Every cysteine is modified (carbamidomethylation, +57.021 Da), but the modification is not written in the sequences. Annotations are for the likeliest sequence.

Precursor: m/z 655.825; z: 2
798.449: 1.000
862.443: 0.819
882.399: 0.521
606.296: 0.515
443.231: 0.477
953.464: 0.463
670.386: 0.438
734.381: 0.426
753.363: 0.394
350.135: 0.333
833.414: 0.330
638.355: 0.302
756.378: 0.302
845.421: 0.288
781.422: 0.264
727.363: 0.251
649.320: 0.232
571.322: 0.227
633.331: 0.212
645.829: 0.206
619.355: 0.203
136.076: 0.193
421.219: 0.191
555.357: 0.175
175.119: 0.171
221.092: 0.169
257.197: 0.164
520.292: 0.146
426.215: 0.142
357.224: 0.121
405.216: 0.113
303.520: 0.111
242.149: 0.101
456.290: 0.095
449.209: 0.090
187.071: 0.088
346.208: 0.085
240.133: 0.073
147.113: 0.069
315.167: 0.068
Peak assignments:
y1: 175.119
y3: 421.219
y4: 520.292
y5: 619.355
y6: 734.381
y7: 862.443
b2: 221.092
b3: 350.135
b4: 449.209
y3-CH4SO: 357.224
y4-CH4SO: 456.290
y5-CH4SO: 555.357
y6-CH4SO: 670.386
y7-CH4SO: 798.449
y7-NH3: 845.421
imm. Y: 136.076
Candidate sequences:
#1 YGEVQDVVVM[+15.9949]R (high, 99%)
Elemental formula: C56H91N15O19S; Monoisotopic mass: 1309.6336 Da; Cleavages seen: 8 of 10; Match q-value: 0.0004; Protein's organism: Chlamydomonas reinhardtii; Measured neutral mass: 1309.635 Da; Residues the ladder does not order: Y1-G2, V9-M10

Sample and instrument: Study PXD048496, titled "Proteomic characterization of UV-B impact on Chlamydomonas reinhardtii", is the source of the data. Origin (species): Chlamydomonas reinhardtii. Recorded for this sample: material: cells, membrane-enriched pellet; treatment: UV-B; time: 16 h; medium: High Salt Medium. Digestion protease: trypsin. The mass spectrometer was Q Exactive HF.